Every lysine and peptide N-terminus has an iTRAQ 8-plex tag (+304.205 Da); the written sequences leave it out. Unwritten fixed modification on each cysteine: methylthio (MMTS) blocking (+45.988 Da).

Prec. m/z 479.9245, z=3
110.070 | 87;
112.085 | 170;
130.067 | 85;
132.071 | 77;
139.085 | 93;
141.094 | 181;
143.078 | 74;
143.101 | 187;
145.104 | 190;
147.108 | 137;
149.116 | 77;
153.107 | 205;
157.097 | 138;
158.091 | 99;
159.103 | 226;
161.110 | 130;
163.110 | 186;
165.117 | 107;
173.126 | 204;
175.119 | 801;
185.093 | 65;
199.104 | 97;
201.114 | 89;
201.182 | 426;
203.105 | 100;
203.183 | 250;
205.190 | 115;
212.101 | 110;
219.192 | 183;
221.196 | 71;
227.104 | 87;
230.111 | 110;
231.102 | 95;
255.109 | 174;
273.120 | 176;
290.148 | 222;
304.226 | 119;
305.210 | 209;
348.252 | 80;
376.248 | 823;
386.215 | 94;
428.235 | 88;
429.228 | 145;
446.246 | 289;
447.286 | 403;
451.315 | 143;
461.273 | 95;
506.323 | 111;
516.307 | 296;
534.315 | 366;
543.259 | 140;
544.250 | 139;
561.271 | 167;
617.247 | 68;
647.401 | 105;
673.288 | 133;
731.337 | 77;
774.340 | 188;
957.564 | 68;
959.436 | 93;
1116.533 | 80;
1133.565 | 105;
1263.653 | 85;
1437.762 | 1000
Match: AASLTEDRDR, probability 99%
Modified residues: only the fixed ones; Elemental formula: C51[13C]7H100N19[15N]O22; Monoisotopic mass: 1436.7526 Da; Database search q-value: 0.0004; Protein: Eukaryotic translation initiation factor 4 gamma 1 (EIF4G1, Q04637); Protein positions: 1207-1216; Species: Homo sapiens; Precursor neutral mass: 1436.752 Da; Order not fixed by the main ion series: T5-E6
Peak assignments: 175.119 (y1) | 290.148 (y2) | 446.246 (y3) | 561.271 (y4) | 376.248 (b1) | 447.286 (b2) | 534.315 (b3) | 647.401 (b4) | 1263.653 (b9) | 158.091 (y1-NH3) | 273.120 (y2-NH3) | 428.235 (y3-H2O) | 543.259 (y4-H2O) | 544.250 (y4-NH3) | 673.288 (y5-NH3) | 774.340 (y6-NH3) | 516.307 (b3-H2O) | 348.252 (a1) | 506.323 (a3) | 1437.762 (parent) | 112.085 (imm. R-NH3) | 305.210 (tag ion)

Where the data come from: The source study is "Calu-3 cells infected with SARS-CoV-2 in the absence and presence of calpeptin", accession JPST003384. The sample under study is from Homo sapiens. Sample details: strain: Calu-3; material: cells. Enzyme used for proteolysis: trypsin. The measurements were made on TripleTOF 5600.